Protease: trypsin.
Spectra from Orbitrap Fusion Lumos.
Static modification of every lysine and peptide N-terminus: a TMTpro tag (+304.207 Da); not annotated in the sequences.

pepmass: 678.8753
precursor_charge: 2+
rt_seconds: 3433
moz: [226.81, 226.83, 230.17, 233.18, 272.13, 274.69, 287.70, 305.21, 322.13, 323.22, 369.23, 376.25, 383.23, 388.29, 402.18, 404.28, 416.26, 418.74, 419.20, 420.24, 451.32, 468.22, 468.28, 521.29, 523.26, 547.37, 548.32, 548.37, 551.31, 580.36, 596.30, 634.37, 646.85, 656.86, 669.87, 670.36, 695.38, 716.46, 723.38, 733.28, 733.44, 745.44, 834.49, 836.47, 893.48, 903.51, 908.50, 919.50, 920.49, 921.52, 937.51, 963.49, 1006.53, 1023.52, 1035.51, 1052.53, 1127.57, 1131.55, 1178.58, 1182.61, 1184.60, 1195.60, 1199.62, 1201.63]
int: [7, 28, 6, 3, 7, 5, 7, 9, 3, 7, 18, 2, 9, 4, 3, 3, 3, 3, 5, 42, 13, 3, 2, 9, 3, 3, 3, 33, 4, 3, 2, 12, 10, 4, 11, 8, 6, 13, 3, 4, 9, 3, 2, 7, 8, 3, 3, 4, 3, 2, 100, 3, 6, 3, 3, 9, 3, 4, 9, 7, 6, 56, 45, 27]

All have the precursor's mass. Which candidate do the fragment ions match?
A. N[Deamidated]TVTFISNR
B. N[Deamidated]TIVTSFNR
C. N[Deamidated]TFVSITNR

Result: B, N[Deamidated]TIVTSFNR.

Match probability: 99%
Peak annotations: 272.13: y2-NH3+, 305.21: cleaved tag, 419.20: y3-NH3+, 420.24: b1+, 521.29: b2+, 523.26: y4+, 634.37: b3+, 669.87: precursor-H2O++, 670.36: precursor-NH3++, 723.38: y6+, 733.44: b4+, 834.49: b5+, 836.47: y7+, 903.51: b6-H2O+, 919.50: y8-H2O+, 920.49: y8-NH3+, 921.52: b6+, 937.51: y8+